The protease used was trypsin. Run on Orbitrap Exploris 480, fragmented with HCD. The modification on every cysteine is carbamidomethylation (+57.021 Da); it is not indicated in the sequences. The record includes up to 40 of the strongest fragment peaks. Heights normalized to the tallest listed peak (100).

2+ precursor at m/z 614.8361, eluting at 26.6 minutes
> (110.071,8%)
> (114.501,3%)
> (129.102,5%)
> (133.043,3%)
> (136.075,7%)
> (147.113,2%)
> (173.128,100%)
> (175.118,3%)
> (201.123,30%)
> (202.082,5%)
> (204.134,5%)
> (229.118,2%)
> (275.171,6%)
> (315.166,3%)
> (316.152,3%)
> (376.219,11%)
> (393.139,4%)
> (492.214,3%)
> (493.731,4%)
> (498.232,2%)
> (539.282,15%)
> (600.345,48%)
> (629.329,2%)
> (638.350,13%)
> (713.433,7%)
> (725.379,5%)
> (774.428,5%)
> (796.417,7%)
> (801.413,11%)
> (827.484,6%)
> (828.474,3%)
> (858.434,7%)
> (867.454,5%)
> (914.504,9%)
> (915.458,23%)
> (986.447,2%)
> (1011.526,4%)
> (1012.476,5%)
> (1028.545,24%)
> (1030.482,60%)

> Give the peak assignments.
  175.12 y1
  600.35 y5
  713.43 y6
  914.50 y8
  1028.55 y9
  201.12 b2
  315.17 b3
  629.33 b6
  1011.53 y9-NH3
  498.23 b5-H2O
  173.13 a2
  202.08 int. NS

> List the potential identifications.
TVNSNIPTNLR
Estimated confidence: very high